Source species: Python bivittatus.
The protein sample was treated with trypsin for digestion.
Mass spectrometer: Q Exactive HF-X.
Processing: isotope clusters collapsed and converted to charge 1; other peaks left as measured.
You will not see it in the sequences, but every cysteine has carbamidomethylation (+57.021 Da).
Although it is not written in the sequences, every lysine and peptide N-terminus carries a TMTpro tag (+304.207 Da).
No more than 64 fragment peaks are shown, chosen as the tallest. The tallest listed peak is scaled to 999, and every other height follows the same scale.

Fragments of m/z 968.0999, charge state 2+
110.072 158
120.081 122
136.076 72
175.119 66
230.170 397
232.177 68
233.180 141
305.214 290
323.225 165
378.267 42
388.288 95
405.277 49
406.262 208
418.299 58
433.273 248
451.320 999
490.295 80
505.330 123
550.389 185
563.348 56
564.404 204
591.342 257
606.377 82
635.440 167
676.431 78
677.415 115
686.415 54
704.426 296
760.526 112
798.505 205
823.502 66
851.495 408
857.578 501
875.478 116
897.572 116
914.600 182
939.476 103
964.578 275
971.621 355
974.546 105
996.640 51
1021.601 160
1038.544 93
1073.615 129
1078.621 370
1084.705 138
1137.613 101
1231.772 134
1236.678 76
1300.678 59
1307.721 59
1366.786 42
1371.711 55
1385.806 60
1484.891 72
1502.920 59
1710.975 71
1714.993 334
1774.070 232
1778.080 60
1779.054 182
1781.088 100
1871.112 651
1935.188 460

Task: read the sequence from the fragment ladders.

The 2+ precursor ion, m/z 968.0999, has neutral mass 1934.185 Da.

Take water plus a proton (19.018) as the start and read the y series from the C-terminus:
y1 451.320: +432.302 = K(+304.21)
y2 550.389: +99.069 = V
y4 760.526: +210.137 = perhaps L/I + P (order unknown)
y5 857.578: +97.052 = P
y6 914.600: +57.022 = G
y7 971.621: +57.021 = G
y8 1084.705: +113.084 = L/I
y9 1231.772: +147.067 = F
y? 1502.920: +271.148 = perhaps D + R (order unknown)
Difference between MH+ and the last y ion: 432.27 = Q with the terminal +304.21

From a start of one proton (1.007), the b ions read from the N-terminal end:
b1 433.273: +432.266 = Q with the terminal +304.21
b2 490.295: +57.022 = G
b3 591.342: +101.047 = T
b4 704.426: +113.084 = L/I
b5 851.495: +147.069 = F
b6 964.578: +113.083 = L/I
b7 1021.601: +57.023 = G
b8 1078.621: +57.020 = G
b? 1385.806: +307.185 = a gap (residues unknown)
b? 1484.891: +99.085 = V
What is left from the last b ion to MH+ less water: 432.29 = K(+304.21)

Together the steps give QGTLFLGGP(210.137 Da)VK, with each open stretch written as its mass. Each L may be isoleucine.

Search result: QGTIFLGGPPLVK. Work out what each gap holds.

- PL: calculated 210.137, observed 210.137
Peptide mass: 1934.185 Da (calculated).

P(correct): 99%
Explained peaks: 451.320 = y1 | 857.578 = y5 | 1935.188 = prec | 851.495 = b5 | 1078.621 = b8 | 971.621 = y7 | 704.426 = b4 | 305.214 = tag ion | 964.578 = b6 | 591.342 = b3 | 433.273 = b1 | 550.389 = y2 | 914.600 = y6 | 1021.601 = b7 | 1084.705 = y8 | 1231.772 = y9 | 120.081 = imm F | 897.572 = y6-NH3 | 760.526 = y4 | 490.295 = b2 | 676.431 = a4 | 1484.891 = b12 | 823.502 = a5 | 1385.806 = b11 | 1502.920 = y12 | 563.348 = a3 | 686.415 = b4-H2O | 405.277 = a1